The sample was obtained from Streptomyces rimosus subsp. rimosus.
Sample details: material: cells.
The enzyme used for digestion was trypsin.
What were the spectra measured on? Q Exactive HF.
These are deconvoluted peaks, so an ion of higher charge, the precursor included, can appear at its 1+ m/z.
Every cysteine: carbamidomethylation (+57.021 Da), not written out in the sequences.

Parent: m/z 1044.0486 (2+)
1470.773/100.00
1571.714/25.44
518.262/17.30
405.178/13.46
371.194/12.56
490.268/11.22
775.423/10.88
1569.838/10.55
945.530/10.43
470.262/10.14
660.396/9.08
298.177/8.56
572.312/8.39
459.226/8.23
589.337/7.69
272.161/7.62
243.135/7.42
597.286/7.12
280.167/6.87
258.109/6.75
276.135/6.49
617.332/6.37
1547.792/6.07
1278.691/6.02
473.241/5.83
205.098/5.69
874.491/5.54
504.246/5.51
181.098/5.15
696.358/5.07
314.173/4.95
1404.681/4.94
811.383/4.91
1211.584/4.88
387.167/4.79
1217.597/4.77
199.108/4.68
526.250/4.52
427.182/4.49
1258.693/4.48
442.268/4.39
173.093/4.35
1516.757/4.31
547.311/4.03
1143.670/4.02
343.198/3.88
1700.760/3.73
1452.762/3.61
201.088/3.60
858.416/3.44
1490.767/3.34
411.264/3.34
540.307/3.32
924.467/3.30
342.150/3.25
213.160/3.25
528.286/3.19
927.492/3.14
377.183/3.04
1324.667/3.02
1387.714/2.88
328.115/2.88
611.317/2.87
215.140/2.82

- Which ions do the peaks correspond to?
  - 547.311: y5
- 660.396: y6
- 775.423: y7
- 874.491: y8
- 945.530: y9
- 1143.670: y11
- 1258.693: y12
- 1470.773: y14
- 1569.838: y15
- 205.098: b2
- 276.135: b3
- 405.178: b4
- 518.262: b5
- 617.332: b6
- 1452.762: y14-H2O
- 387.167: b4-H2O
- 377.183: a4
- 490.268: a5
- 589.337: a6
- 173.093: AE-CO internal
- 201.088: AE internal
- 213.160: LV internal
- 215.140: LT internal
- 243.135: EL internal
- 258.109: GAE internal
- 272.161: LTG internal
- 314.173: AEL internal
- 328.115: PDD internal
- 371.194: GAEL internal
- 427.182: VPDD internal
- 526.250: PDDVV internal
- 597.286: PDDVVA internal

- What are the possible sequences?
  - FGAELVPDDVVAVDLTGEIK | almost certain, 99%